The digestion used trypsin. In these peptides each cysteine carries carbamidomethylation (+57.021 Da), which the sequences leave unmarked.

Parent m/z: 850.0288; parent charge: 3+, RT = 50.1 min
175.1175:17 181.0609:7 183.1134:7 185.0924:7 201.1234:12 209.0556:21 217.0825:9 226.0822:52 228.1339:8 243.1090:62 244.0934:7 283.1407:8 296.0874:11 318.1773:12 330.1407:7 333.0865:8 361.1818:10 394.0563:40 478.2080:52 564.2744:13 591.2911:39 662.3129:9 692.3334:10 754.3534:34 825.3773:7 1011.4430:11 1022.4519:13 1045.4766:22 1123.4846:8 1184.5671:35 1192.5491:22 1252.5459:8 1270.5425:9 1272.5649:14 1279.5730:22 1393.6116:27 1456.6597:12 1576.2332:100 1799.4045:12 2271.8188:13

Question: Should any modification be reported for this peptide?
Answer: None.

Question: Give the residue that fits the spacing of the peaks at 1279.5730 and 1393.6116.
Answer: The residue mass of asparagine (N) is 114.0429, which matches the gap of 114.0386.

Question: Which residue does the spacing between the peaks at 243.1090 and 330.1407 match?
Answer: The spacing comes out at 87.0317. That corresponds to serine (S), residue mass 87.0320.

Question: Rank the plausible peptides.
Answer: NQSEVSDEEHNSFYQYLCGNK (0.99)

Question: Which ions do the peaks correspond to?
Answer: 217.08 [int(SE)], 226.08 [b2-NH3], 243.11 [b2], 318.18 [y3], 330.14 [b3], 478.21 [y4], 591.29 [y5], 754.35 [y6], 1045.48 [y8], 1192.55 [y9], 1279.57 [y10], 1393.61 [y11]

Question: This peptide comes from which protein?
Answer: Putative heat shock protein (G4VJ99), residues 292 to 312; the same sequence is also encoded elsewhere (other genes: 1).

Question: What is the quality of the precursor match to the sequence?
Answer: The theoretical value, m/z 850.0276, yields a relative error of +1.5 ppm.

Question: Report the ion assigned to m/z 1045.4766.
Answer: The peak at m/z 1045.4766 is assigned to y8, which represents the last 8 residues (YQYLCGNK), charge 1+.

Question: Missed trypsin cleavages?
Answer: No site was missed.